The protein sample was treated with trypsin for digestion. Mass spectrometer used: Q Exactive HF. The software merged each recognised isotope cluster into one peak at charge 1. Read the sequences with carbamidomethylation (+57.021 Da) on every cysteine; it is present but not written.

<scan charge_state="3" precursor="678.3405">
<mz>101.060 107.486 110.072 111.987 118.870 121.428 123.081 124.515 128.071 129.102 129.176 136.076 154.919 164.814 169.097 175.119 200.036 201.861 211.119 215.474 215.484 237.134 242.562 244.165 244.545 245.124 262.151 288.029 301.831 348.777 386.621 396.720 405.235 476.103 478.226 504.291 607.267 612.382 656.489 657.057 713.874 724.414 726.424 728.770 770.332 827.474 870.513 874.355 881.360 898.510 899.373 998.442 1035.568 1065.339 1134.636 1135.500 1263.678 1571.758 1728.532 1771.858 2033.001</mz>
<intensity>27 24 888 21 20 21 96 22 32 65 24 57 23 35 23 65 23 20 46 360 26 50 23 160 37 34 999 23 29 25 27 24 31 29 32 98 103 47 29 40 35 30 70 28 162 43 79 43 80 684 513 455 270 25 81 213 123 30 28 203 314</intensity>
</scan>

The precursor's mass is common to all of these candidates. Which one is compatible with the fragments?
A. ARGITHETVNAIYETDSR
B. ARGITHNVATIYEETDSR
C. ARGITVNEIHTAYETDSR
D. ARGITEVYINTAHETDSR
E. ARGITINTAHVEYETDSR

ARGITINTAHVEYETDSR, listed as E.

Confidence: very high
Fragment annotation: y1 (175.119), y2 (262.151), y4 (478.226), y5 (607.267), y6 (770.332), y7 (899.373), y8 (998.442), y9 (1135.500), b6 (612.382), b7 (726.424), b8 (827.474), b9 (898.510), b10 (1035.568), b11 (1134.636), b12 (1263.678), b13²⁺ (713.874), b16 (1771.858), y2-NH3 (245.124), y7-H2O (881.360), b2-NH3 (211.119), b8-H2O²⁺ (405.235), a9 (870.513), p (2033.001), int. HV (237.134), imm(H) (110.072), imm(Y) (136.076)